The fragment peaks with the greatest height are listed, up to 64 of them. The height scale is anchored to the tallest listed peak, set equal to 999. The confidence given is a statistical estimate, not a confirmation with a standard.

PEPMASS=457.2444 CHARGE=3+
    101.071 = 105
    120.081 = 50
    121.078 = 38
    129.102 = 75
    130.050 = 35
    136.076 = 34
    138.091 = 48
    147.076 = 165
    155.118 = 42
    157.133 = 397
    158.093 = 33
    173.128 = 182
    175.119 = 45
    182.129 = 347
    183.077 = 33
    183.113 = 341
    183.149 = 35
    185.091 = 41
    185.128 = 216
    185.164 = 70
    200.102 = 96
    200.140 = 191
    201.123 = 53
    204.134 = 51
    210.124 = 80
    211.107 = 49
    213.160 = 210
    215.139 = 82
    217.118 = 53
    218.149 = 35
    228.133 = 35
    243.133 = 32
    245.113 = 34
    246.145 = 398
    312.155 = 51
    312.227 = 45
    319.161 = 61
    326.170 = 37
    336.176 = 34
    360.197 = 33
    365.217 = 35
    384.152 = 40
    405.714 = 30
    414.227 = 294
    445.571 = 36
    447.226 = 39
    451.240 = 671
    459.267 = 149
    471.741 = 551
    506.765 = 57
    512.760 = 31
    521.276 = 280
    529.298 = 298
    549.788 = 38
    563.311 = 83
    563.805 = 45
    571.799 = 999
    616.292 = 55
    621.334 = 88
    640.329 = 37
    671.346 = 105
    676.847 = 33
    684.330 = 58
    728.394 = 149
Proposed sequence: QVTVDRPDVQGR
ID confidence: almost certain
PTMs: none; Intensity explained: 55%; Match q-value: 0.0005; Measured neutral mass: 1368.711 Da; Order not shown by the fragments: P7-D8, Q10-G11
Identified fragments: 101.071 [a1] | 158.093 [y1-NH3] | 173.128 [int. VT-CO] | 175.119 [y1] | 183.113 [int. VT-H2O] | 200.140 [a2] | 201.123 [int. VT] | 210.124 [b2-H2O] | 211.107 [b2-NH3] | 228.133 [b2] | 312.155 [b3-NH3] | 336.176 [y6++] | 360.197 [y3] | 405.714 [y7-NH3++] | 414.227 [y7++] | 447.226 [b8-H2O++] | 451.240 [parent-H2O+++] | 459.267 [y4] | 471.741 [y8++] | 512.760 [y9-NH3++] | 521.276 [y9++] | 571.799 [y10++] | 621.334 [y11++] | 671.346 [y6]

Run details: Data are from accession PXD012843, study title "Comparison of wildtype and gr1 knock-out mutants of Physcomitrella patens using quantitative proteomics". The sample analysed here came from Physcomitrium patens. 15N metabolic labelling of protonema, mill homogenisation, SDS extraction, FASP tryptic digestion; nanoLC C18 50 cm gradient on Q Exactive Plus, positive mode, top-12 HCD data-dependent acquisition. Experimental condition: material: protonema; treatment: high light; time: 1 h; mixed genotypes: wild type background (plastid roGFP2 sensor line) and gr1 knockout. Digest: trypsin. Fragmentation was done with HCD.